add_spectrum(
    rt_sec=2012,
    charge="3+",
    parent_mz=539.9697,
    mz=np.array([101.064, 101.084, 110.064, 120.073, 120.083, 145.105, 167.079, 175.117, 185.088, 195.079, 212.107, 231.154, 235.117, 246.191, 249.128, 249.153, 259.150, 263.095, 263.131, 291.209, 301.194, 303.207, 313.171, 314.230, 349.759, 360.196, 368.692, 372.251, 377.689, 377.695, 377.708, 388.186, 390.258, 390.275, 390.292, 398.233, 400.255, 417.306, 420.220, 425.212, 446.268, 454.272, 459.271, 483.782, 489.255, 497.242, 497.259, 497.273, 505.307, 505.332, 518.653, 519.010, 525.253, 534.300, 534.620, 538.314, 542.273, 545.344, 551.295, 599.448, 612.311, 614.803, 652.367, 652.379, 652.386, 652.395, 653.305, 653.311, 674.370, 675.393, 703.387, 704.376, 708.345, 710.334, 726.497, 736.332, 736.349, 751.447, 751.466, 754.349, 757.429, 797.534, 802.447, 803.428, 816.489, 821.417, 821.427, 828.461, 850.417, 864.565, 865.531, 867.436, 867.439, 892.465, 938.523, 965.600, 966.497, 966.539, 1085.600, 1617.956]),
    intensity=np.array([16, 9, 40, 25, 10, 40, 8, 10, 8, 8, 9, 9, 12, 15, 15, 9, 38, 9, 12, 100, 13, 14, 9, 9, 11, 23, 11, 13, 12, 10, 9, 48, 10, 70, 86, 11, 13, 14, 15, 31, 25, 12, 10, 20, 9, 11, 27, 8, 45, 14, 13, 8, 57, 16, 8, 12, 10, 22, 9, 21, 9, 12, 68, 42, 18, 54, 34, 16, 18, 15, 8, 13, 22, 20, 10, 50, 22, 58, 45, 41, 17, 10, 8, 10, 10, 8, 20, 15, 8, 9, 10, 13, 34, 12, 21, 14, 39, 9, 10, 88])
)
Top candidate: (itraq4)-NEHQTLVFDVK(itraq4)
Certainty: firm
Monoisotopic mass: 1616.8766 Da
Bond coverage: 10 of 10
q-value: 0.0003
Stretches of unproven order: none
Ion assignments: [(291.209, "y(1)"), (390.275, "y(2)"), (751.447, "y(5)"), (525.253, "b(3)"), (388.186, "b(2)"), (505.307, "y(3)"), (652.379, "y(4)"), (754.349, "b(5)"), (966.497, "b(7)"), (259.150, "b(1)"), (867.439, "b(6)"), (425.212, "b(6)-H2O²⁺"), (497.259, "a(3)"), (360.196, "a(2)"), (736.349, "b(5)-H2O"), (534.300, "precursor-NH3³⁺"), (653.311, "b(4)"), (538.314, "y(8)-H2O²⁺"), (263.131, "b(3)²⁺"), (614.803, "b(9)²⁺"), (377.689, "b(5)²⁺"), (120.083, "immonium F"), (231.154, "a(1)"), (850.417, "b(6)-NH3")]

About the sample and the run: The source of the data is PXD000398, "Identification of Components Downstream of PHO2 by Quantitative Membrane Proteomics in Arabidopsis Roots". Source organism: Arabidopsis thaliana. The sample: material: root; fraction: SCX fraction 48. Digestion: trypsin. These spectra were measured on TripleTOF 5600.